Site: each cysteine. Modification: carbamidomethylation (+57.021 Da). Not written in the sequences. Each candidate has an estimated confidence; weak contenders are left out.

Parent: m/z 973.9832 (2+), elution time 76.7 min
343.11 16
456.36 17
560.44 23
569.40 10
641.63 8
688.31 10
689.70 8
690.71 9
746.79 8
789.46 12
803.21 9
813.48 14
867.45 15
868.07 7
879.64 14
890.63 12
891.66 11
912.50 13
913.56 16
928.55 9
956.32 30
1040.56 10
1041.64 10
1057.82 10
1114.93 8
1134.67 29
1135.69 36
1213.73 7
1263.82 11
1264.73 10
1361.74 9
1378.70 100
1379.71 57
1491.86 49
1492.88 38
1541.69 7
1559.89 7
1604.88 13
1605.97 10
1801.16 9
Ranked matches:
- NVEILN[Deamidated]EDETTQTALQK (0.95)
Elemental formula: C81H135N21O34
Intensity explained: 73%
Backbone bonds with an ion: 12 of 16
Residues whose order the peaks leave open: N1-V2, T13-A14, L15-K17
Peak annotations: 1378.70 = y12+, 1379.71 = y12+ M+1, 1491.86 = y13+, 1492.88 = y13+ M+1, 1134.67 = y10+, 560.44 = y5+, 456.36 = b4+, 343.11 = b3+, 867.45 = y15++, 813.48 = b7+, 1604.88 = y14+, 890.63 = y8+, 789.46 = y7+, 1263.82 = y11+, 569.40 = b5+, 688.31 = y6+, 1264.73 = y11+ M+1, 1040.56 = b9-NH3+, 1605.97 = y14+ M+1, 803.21 = y14++, 1361.74 = y12-NH3+, 928.55 = b8+, 746.79 = y13++, 689.70 = y12++, 1541.69 = b14-H2O+, 1559.89 = b14+

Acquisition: Species sampled: Staphylococcus aureus subsp. aureus str. Newman. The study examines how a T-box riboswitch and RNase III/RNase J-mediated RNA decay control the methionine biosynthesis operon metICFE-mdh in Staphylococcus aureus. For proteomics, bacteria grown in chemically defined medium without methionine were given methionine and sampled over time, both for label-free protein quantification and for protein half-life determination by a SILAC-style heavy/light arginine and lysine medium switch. Digestion protease: trypsin. Ion dissociation was performed by CID. The fragment scans are low resolution (about ±0.5 m/z).